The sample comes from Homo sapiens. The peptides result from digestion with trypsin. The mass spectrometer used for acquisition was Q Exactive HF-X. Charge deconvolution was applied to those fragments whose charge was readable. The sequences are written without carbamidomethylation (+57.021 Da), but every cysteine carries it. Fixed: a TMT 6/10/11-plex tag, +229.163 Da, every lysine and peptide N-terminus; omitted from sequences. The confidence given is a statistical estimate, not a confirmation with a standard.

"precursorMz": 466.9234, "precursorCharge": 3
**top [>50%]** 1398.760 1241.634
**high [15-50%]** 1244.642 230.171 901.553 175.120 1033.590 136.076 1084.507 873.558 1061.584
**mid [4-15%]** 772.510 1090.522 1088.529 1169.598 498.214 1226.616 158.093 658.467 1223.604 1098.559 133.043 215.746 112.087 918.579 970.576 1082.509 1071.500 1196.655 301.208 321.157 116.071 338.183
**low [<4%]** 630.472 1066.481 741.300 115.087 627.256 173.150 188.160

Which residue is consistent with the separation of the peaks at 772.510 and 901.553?
The two peaks differ by 129.043; this matches glutamate (E), residue mass 129.043.

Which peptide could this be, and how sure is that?
AKNECYR
Probability: 99%

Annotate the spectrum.
- immonium R-NH3, 112.087
- immonium C(cam), 133.043
- immonium Y, 136.076
- y1-NH3, 158.093
- y1, 175.120
- cleaved tag, 230.171
- b1, 301.208
- y2-NH3, 321.157
- y2, 338.183
- y3, 498.214
- y4, 627.256
- a2, 630.472
- b2, 658.467
- y5, 741.300
- b3, 772.510
- a4, 873.558
- b4, 901.553
- a5, 1033.590
- b5, 1061.584
- y6, 1098.559
- precursor, 1398.760

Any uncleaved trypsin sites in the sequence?
Missed after K2; count 1.

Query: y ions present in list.
y1, y2, y3, y4, y5 and y6.